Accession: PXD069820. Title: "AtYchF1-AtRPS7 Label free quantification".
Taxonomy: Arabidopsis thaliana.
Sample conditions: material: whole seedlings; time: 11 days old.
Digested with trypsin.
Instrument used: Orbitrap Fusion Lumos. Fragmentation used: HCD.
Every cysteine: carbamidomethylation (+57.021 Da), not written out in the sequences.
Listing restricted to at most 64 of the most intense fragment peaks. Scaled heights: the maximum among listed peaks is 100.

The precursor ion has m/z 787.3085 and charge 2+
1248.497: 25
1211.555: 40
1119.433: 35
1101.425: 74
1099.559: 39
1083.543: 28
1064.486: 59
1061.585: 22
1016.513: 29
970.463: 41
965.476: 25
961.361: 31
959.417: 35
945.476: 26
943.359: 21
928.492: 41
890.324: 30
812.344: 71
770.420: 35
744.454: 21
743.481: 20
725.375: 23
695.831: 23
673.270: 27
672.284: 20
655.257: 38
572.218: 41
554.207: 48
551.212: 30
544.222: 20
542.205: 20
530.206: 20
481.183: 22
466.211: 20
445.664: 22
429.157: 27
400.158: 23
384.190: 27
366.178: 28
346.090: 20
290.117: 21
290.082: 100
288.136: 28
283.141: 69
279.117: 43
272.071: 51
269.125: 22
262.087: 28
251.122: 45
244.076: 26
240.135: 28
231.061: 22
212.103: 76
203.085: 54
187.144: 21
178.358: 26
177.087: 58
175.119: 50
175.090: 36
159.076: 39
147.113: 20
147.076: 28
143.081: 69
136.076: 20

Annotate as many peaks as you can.
m/z 159.076: y2-H2O+
m/z 177.087: y2+
m/z 262.087: a2+
m/z 272.071: b2-H2O+
m/z 283.141: PNA internal
m/z 290.082: b2+
m/z 290.117: y3-H2O+
m/z 384.190: PNAT internal
m/z 544.222: a5+
m/z 554.207: b5-H2O+
m/z 572.218: b5+
m/z 655.257: b6-H2O+
m/z 673.270: b6+
m/z 890.324: b8+
m/z 943.359: b9-H2O+
m/z 961.361: b9+
m/z 1101.425: b11-H2O+
m/z 1119.433: b11+
m/z 1248.497: b12-H2O+

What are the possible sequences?
#1 ECPNATCGAGTFMAS (confidence 0.99)

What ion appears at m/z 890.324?
m/z 890.324 is labelled b8+, which refers to the first 8 residues (ECPNATCG), charge 1+.

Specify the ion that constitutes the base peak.
Ion b2+ is the peak at m/z 290.082: the first 2 residues (EC), charge 1+.

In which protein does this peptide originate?
Ubiquitin-ribosomal protein eS31y fusion protein (RPS27AB, P59232), residues 120 to 134 (not unique: other genes encoding it, 1).

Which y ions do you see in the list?
y2.